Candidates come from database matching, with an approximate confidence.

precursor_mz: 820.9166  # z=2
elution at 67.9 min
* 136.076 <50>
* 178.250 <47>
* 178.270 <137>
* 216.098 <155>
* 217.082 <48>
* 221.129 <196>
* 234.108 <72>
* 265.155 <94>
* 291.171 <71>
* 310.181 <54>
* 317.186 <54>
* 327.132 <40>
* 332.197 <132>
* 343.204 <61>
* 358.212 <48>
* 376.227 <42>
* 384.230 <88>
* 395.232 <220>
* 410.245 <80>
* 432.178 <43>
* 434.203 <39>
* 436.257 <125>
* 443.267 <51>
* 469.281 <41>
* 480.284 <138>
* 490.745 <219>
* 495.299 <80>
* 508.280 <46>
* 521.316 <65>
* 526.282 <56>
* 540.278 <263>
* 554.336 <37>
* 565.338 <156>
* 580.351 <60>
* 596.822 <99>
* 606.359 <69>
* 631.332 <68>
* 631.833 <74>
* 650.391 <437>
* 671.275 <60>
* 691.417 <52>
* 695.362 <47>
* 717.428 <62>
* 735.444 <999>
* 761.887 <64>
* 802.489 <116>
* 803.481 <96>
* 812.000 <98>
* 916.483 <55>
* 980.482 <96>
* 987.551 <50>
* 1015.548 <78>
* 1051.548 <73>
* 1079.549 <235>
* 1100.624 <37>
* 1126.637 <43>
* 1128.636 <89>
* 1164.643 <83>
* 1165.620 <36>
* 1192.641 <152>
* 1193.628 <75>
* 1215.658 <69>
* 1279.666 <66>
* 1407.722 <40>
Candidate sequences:
  (+42.01)-MM(+15.99)GHRPVLVLSQNT | fair, 65%
  (+42.01)-M(+15.99)MGHRPVLVLSQNT | speculative, 30%
Protein match: T-complex protein 1 subunit gamma (CCT3, P49368); Residues: 1-14
Fragment annotation (first sequence): 216.098 is y2-H2O; 217.082 is y2-NH3; 234.108 is y2; 434.203 is b7^2; 490.745 is b8^2; 540.278 is b9^2; 596.822 is b10^2; 631.332 is b11-H2O^2; 631.833 is b11-H2O^2 iso1; 671.275 is b5; 695.362 is b12-H2O^2; 916.483 is b8-CH4SO; 980.482 is b8; 1015.548 is b9-CH4SO; 1051.548 is a9; 1079.549 is b9; 1128.636 is b10-CH4SO; 1164.643 is a10; 1192.641 is b10; 1279.666 is b11; 1407.722 is b12

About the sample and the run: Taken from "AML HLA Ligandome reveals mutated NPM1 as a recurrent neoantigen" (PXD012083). The origin of the sample is Homo sapiens. A protease was not used on the sample before the peptides were measured. The experiment used HCD for fragmentation.